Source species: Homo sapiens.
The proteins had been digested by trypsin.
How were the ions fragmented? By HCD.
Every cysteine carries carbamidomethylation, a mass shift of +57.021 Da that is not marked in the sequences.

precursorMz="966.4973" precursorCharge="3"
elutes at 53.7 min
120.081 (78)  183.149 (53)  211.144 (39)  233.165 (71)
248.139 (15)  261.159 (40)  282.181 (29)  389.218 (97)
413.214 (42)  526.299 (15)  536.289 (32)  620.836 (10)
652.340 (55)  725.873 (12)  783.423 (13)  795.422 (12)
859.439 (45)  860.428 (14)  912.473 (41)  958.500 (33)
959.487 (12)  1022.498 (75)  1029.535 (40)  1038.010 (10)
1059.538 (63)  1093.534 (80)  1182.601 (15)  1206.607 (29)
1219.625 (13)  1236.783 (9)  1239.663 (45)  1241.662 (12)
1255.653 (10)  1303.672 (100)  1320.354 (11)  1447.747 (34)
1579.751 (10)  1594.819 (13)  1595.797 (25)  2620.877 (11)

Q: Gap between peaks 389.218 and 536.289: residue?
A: Between the peaks lies a gap of 147.071, matching phenylalanine (F), for which the residue mass is 147.068.

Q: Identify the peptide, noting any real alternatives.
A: FIQFPLSKEEVEFPIAYSM[+15.9949]VIHEK [99%]

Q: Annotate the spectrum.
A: y11 at 1303.672; b3 at 389.218; y9 at 1093.534; imm(F) at 120.081; y8 at 1022.498; a2 at 233.165; y11 2+ at 652.340; internal PL-CO at 183.149; y7 at 859.439; y3 at 413.214; y9-CH4SO at 1029.535; b2 at 261.159; internal PL at 211.144; b12 at 1447.747; y8-CH4SO at 958.500; b4 at 536.289; internal PIA at 282.181; y4 at 526.299; b13 at 1594.819; b10 at 1219.625; y12 2+ at 725.873

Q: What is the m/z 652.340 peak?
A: Ion y11 2+ is the peak at m/z 652.340: the last 11 residues (PIAYSMVIHEK), charge 2+.

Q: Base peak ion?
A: m/z 1303.672 is identified as y11, representing the last 11 residues (PIAYSMVIHEK), charge 1+.